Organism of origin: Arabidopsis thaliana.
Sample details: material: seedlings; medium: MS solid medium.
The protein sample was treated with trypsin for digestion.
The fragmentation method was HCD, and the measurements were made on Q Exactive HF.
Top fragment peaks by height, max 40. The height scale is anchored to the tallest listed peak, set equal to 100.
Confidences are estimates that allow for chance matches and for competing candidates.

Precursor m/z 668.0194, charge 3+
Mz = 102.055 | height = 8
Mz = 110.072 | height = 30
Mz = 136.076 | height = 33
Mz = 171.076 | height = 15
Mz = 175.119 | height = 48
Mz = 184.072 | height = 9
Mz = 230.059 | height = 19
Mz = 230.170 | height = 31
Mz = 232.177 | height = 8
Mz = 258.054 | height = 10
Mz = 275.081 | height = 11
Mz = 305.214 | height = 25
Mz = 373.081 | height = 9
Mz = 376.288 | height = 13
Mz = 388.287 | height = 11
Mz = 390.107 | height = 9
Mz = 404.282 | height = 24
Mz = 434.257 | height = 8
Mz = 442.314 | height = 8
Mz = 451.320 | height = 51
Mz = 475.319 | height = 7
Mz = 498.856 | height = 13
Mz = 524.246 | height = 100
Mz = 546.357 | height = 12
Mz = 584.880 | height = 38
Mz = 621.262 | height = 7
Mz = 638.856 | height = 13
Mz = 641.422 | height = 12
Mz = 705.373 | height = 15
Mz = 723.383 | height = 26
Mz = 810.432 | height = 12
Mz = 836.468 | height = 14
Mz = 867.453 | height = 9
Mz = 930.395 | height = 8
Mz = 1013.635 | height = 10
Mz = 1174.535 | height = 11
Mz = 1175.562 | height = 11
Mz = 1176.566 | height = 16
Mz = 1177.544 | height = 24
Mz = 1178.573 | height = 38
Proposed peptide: C[+57.0215]NDDDTIGDLK[+304.2071]K[+304.2071]
Match confidence: 0.99
Monoisotopic mass: 2001.0334 Da
Error: +1.5 ppm
Share of listed intensity explained: 24%
Bond coverage: 7 of 11
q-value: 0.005
Source protein: Ubiquitin-like protein 5 (UBL5, Q9FGZ9)
Observed mass: 2001.036 Da
Fragment ions:
b2-NH3: 258.054
b2: 275.081
intact tag: 305.214
b3-NH3: 373.081
b3: 390.107
y2++: 442.314
y1: 451.320
y3++: 498.856
y5++: 584.880
y6++: 641.422